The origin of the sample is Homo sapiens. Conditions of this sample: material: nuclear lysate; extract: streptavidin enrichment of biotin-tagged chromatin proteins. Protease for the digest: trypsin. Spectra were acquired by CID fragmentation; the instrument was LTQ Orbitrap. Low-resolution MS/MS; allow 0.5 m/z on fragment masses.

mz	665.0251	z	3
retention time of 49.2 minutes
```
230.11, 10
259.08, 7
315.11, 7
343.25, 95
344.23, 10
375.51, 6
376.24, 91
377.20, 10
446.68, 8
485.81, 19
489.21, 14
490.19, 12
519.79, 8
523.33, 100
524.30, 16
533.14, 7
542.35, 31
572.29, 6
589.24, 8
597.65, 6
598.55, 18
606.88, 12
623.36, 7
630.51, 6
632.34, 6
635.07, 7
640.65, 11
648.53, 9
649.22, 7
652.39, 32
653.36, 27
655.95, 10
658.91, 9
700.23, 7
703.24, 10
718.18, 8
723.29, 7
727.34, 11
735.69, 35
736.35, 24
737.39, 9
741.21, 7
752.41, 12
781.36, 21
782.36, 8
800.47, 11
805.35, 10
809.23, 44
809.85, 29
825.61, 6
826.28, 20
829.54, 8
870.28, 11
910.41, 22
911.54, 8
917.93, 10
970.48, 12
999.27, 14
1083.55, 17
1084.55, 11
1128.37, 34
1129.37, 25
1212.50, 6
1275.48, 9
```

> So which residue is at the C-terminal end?
Lysine (K)

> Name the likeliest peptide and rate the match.
(tmt)-IPGTSNNGLEEEFK(tmt)
Confidence: 99%

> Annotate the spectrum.
376.24: y1, 523.33: y2, 652.39: y3, 781.36: y4, 910.41: y5, 826.28: y13^2+, 343.25: b1, 970.48: b8, 485.81: b8^2+, 1083.55: b9, 542.35: b9^2+, 1212.50: b10, 606.88: b10^2+, 735.69: b12^2+, 809.23: b13^2+, 800.47: b13-H2O^2+, 377.20: y1 M+1, 524.30: y2 M+1, 911.54: y5 M+1, 1084.55: b9 M+1